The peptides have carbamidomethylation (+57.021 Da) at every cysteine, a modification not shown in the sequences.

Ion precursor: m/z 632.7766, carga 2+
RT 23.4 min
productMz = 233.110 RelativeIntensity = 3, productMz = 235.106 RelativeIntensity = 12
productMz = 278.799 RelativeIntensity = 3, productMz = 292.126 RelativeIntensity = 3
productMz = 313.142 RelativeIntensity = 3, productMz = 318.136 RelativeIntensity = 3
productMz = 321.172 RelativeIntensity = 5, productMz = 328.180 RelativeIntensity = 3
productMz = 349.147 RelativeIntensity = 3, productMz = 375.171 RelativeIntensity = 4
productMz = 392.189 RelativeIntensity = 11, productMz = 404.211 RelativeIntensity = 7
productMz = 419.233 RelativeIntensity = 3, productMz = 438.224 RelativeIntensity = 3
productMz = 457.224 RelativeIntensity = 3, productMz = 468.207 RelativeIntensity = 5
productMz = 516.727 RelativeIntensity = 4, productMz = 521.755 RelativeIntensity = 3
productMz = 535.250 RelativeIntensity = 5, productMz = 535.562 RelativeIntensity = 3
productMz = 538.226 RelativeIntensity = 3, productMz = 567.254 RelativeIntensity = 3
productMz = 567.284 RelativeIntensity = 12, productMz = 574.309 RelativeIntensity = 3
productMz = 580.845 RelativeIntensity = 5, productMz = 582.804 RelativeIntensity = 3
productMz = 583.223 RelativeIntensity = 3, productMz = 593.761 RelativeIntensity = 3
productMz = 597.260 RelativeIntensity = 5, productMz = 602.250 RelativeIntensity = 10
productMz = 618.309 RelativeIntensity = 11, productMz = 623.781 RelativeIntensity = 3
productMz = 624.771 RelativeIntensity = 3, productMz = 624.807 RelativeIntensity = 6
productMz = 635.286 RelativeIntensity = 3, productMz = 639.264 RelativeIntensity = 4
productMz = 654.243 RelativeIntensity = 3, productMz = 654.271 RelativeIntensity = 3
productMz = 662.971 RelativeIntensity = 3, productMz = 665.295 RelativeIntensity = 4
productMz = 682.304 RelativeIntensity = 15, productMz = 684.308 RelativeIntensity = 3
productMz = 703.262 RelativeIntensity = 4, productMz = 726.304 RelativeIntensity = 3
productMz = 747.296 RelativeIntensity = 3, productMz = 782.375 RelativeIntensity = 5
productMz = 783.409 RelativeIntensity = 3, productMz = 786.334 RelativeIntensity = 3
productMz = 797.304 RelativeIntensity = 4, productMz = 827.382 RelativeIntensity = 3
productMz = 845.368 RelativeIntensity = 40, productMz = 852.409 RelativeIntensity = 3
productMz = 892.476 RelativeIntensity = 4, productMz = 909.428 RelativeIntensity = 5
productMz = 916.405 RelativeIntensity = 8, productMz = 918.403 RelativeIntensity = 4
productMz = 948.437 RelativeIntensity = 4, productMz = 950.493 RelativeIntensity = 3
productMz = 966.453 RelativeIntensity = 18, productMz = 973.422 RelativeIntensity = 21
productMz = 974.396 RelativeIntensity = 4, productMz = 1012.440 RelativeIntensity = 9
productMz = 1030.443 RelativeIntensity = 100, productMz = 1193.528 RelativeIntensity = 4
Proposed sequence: AYGGAYDVM(ox)SSK
Probability correct: 99%
Could also be: none
Calculated monoisotopic mass: 1263.5442 Da
Error: -4.4 ppm
Intensity explained: 63%
From protein: Propionyl-CoA carboxylase beta chain, mitochondrial (PCCB, P05166)
Species: Homo sapiens
Order not fixed by the main ion series: S10-K12
Assigned peaks:
productMz = 233.110 RelativeIntensity = 3 id = ?, productMz = 235.106 RelativeIntensity = 12 id = b(2)
productMz = 278.799 RelativeIntensity = 3 id = ?, productMz = 292.126 RelativeIntensity = 3 id = b(3)
productMz = 313.142 RelativeIntensity = 3 id = ?, productMz = 318.136 RelativeIntensity = 3 id = ?
productMz = 321.172 RelativeIntensity = 5 id = y(3), productMz = 328.180 RelativeIntensity = 3 id = ?
productMz = 349.147 RelativeIntensity = 3 id = b(4), productMz = 375.171 RelativeIntensity = 4 id = ?
productMz = 392.189 RelativeIntensity = 11 id = ?, productMz = 404.211 RelativeIntensity = 7 id = y(4)-CH4SO
productMz = 419.233 RelativeIntensity = 3 id = ?, productMz = 438.224 RelativeIntensity = 3 id = ?
productMz = 457.224 RelativeIntensity = 3 id = ?, productMz = 468.207 RelativeIntensity = 5 id = y(4)
productMz = 516.727 RelativeIntensity = 4 id = ?, productMz = 521.755 RelativeIntensity = 3 id = ?
productMz = 535.250 RelativeIntensity = 5 id = ?, productMz = 535.562 RelativeIntensity = 3 id = ?
productMz = 538.226 RelativeIntensity = 3 id = ?, productMz = 567.254 RelativeIntensity = 3 id = ?
productMz = 567.284 RelativeIntensity = 12 id = y(5), productMz = 574.309 RelativeIntensity = 3 id = ?
productMz = 580.845 RelativeIntensity = 5 id = ?, productMz = 582.804 RelativeIntensity = 3 id = ?
productMz = 583.223 RelativeIntensity = 3 id = ?, productMz = 593.761 RelativeIntensity = 3 id = ?
productMz = 597.260 RelativeIntensity = 5 id = y(11)++, productMz = 602.250 RelativeIntensity = 10 id = ?
productMz = 618.309 RelativeIntensity = 11 id = y(6)-CH4SO, productMz = 623.781 RelativeIntensity = 3 id = parent-H2O++
productMz = 624.771 RelativeIntensity = 3 id = ?, productMz = 624.807 RelativeIntensity = 6 id = ?
productMz = 635.286 RelativeIntensity = 3 id = ?, productMz = 639.264 RelativeIntensity = 4 id = ?
productMz = 654.243 RelativeIntensity = 3 id = ?, productMz = 654.271 RelativeIntensity = 3 id = ?
productMz = 662.971 RelativeIntensity = 3 id = ?, productMz = 665.295 RelativeIntensity = 4 id = ?
productMz = 682.304 RelativeIntensity = 15 id = y(6), productMz = 684.308 RelativeIntensity = 3 id = ?
productMz = 703.262 RelativeIntensity = 4 id = ?, productMz = 726.304 RelativeIntensity = 3 id = ?
productMz = 747.296 RelativeIntensity = 3 id = ?, productMz = 782.375 RelativeIntensity = 5 id = ?
productMz = 783.409 RelativeIntensity = 3 id = ?, productMz = 786.334 RelativeIntensity = 3 id = ?
productMz = 797.304 RelativeIntensity = 4 id = ?, productMz = 827.382 RelativeIntensity = 3 id = ?
productMz = 845.368 RelativeIntensity = 40 id = y(7), productMz = 852.409 RelativeIntensity = 3 id = y(8)-CH4SO
productMz = 892.476 RelativeIntensity = 4 id = ?, productMz = 909.428 RelativeIntensity = 5 id = y(9)-CH4SO
productMz = 916.405 RelativeIntensity = 8 id = y(8), productMz = 918.403 RelativeIntensity = 4 id = ?
productMz = 948.437 RelativeIntensity = 4 id = ?, productMz = 950.493 RelativeIntensity = 3 id = ?
productMz = 966.453 RelativeIntensity = 18 id = y(10)-CH4SO, productMz = 973.422 RelativeIntensity = 21 id = y(9)
productMz = 974.396 RelativeIntensity = 4 id = ?, productMz = 1012.440 RelativeIntensity = 9 id = y(10)-H2O
productMz = 1030.443 RelativeIntensity = 100 id = y(10), productMz = 1193.528 RelativeIntensity = 4 id = y(11)

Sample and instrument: Sample organism: Homo sapiens. Sample conditions: strain: FreeStyle 293-F; material: cells; treatment: vehicle (DMSO); time: 10 min. For digestion, trypsin was used.